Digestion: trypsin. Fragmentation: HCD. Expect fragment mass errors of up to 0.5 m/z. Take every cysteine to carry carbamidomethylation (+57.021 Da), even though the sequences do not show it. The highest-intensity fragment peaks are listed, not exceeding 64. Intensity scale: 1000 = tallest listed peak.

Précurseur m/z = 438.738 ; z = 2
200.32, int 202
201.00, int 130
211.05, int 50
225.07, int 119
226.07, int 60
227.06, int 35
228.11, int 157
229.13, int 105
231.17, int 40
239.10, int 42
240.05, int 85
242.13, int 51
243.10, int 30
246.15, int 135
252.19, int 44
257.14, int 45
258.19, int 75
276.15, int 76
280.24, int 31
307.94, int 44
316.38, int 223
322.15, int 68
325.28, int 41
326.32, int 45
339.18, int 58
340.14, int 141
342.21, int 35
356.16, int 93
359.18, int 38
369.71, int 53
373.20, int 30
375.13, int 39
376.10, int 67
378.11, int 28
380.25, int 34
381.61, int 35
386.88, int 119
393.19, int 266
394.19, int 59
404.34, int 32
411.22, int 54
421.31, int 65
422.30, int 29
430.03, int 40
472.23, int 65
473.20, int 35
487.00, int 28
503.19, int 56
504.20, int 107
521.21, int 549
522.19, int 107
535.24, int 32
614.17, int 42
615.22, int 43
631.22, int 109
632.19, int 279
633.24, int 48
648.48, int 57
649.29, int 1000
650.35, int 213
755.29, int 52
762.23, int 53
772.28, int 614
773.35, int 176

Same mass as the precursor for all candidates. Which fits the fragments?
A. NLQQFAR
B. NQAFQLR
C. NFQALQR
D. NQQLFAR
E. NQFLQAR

Candidate A. A count of matched b and y ions gives 10 for A, 3 for B, 5 for C, 6 for D and 7 for E.

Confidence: near certain, 99%
Explained peaks:
246.15,y(2)
393.19,y(3)
521.21,y(4)
649.29,y(5)
228.11,b(2)
356.16,b(3)
631.22,b(5)
504.20,y(4)-NH3
632.19,y(5)-NH3
211.05,b(2)-NH3
339.18,b(3)-NH3
614.17,b(5)-NH3
394.19,y(3) isotope
522.19,y(4) isotope
633.24,y(5)-NH3 isotope
650.35,y(5) isotope